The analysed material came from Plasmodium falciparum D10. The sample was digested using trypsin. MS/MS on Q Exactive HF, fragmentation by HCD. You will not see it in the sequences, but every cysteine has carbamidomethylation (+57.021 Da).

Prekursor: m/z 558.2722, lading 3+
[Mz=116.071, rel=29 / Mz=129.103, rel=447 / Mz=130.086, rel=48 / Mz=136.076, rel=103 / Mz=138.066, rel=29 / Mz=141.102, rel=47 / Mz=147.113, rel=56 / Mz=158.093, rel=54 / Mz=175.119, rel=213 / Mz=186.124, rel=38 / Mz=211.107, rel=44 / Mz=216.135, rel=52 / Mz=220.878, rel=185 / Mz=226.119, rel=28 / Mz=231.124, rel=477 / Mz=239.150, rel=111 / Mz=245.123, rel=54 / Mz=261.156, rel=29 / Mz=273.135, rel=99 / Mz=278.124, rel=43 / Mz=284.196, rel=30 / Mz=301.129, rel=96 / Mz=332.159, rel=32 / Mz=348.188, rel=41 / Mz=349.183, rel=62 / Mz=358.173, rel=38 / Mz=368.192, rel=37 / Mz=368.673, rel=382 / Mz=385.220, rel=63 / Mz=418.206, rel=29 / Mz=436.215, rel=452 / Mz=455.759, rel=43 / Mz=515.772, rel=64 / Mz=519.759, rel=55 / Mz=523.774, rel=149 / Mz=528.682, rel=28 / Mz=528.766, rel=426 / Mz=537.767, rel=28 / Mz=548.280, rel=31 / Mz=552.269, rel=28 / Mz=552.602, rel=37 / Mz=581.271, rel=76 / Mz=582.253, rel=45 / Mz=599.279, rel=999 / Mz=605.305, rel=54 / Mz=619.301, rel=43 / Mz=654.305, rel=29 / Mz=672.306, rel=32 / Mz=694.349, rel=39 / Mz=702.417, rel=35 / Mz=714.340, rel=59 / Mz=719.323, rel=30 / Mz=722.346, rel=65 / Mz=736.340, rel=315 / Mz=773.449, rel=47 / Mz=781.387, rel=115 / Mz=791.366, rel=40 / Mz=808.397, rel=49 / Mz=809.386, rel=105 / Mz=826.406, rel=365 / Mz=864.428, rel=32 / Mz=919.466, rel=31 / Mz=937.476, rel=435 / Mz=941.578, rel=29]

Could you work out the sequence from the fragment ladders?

Taking the precursor at m/z 558.2722 with its charge of 3+, we get a neutral mass of 1671.795 Da.

For the y series, read from the C-terminus and start from water plus a proton (19.018):
y1 175.119: +156.101 = R
y3 349.183: +174.064 = perhaps S + S
y4 436.215: +87.032 = S
y5 599.279: +163.064 = Y
y6 736.340: +137.061 = H
y7 864.428: +128.088 = K
Delta mass, final y ion to intact peptide (MH+): 808.37 = unidentified residues

Reading from the N-terminal end, the b series starts at a proton (1.007):
b? 385.220: +384.213 = unidentified residues
b? 548.280: +163.060 = Y
b? 722.346: +174.066 = perhaps S + S
b? 809.386: +87.040 = S
b? 937.476: +128.090 = K

The steps fix [gap 384.213]Y[gap 174.066]SKHYS[gap 174.064]R, where a mass stands for residues that they leave open.

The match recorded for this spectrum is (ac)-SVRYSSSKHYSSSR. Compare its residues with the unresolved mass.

(ac)-SVR accounts for the 384.213 gap (calc. 384.212).
SS accounts for the 174.066 gap (calc. 174.064).
SS accounts for the 174.064 gap (calc. 174.064).
Calculated mass 1671.796 Da; observed 1671.795 Da.

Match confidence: near certain
Annotated peaks:
m/z 136.076: imm(Y)
m/z 158.093: y1-NH3
m/z 175.119: y1
m/z 211.107: b2-H2O
m/z 216.135: internal-SK
m/z 245.123: y2-NH3
m/z 273.135: internal-HY-CO
m/z 301.129: internal-HY
m/z 332.159: y3-NH3
m/z 349.183: y3
m/z 368.192: b3-NH3
m/z 368.673: y6^2+
m/z 385.220: b3
m/z 418.206: y4-H2O
m/z 436.215: y4
m/z 519.759: y9^2+
m/z 528.766: b9-H2O^2+
m/z 537.767: b9^2+
m/z 548.280: b4
m/z 552.269: precursor-H2O^3+
m/z 552.602: precursor-NH3^3+
m/z 581.271: y5-H2O
m/z 582.253: y5-NH3
m/z 599.279: y5
m/z 619.301: b10^2+
m/z 654.305: b11-NH3^2+
m/z 694.349: a6
m/z 714.340: y12-NH3^2+
m/z 722.346: b6
m/z 736.340: y6
m/z 781.387: a7
m/z 791.366: b7-H2O
m/z 809.386: b7
m/z 864.428: y7
m/z 919.466: b8-H2O
m/z 937.476: b8